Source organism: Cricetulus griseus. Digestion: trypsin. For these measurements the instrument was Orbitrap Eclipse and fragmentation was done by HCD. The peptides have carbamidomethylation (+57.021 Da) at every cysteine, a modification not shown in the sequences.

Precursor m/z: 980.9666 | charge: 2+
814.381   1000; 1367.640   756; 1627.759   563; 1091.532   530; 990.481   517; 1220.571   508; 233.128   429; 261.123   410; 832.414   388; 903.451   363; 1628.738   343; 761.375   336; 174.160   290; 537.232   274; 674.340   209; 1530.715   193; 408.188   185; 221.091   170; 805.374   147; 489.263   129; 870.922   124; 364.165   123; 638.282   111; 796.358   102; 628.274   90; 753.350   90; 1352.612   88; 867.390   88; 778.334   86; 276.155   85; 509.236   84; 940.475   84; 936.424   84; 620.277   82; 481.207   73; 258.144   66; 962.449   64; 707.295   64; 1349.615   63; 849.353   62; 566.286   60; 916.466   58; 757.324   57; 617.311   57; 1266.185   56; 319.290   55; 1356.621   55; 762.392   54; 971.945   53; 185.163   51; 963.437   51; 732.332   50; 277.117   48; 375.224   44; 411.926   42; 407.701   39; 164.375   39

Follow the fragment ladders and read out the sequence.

The 2+ precursor at m/z 980.9666 corresponds to a neutral mass of 1959.919 Da.

Take water plus a proton (19.018) as the start and read the y series from the C-terminus:
y2 276.155: +257.137 = perhaps E + K, or R + T (order unknown)
y3 375.224: +99.069 = V
y4 489.263: +114.039 = N
y6 674.340: +185.077 = perhaps A + N, or G + Q (order unknown)
y7 761.375: +87.035 = S
y8 832.414: +71.039 = A
y9 903.451: +71.037 = A
y10 990.481: +87.030 = S
y11 1091.532: +101.051 = T
y12 1220.571: +129.039 = E
y13 1367.640: +147.069 = F
y14 1530.715: +163.075 = Y
y15 1627.759: +97.044 = P
Step from the last y ion to MH+: 333.17 = perhaps F + W (order unknown)

What the steps support is [333.17]PYFETSAAS[185.077]NV[257.137]; they leave the rest open.

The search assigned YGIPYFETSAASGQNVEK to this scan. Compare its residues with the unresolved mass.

YGI accounts for the 333.17 gap (calc. 333.169).
GQ accounts for the 185.077 gap (calc. 185.080).
EK accounts for the 257.137 gap (calc. 257.138).
Peptide mass: 1959.921 Da (calculated).

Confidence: 99%
Peak labels: b2 = 221.091, internal PY-CO = 233.128, y2-H2O = 258.144, internal PY = 261.123, y2 = 276.155, internal FE = 277.117, y3 = 375.224, internal PYF = 408.188, y4 = 489.263, internal PYFE = 537.232, internal PYFET = 638.282, y6 = 674.340, y7 = 761.375, y15-H2O++ = 805.374, y15++ = 814.381, y8 = 832.414, y16++ = 870.922, y9 = 903.451, y10 = 990.481, y11 = 1091.532, y12 = 1220.571, y13 = 1367.640, y14 = 1530.715, y15 = 1627.759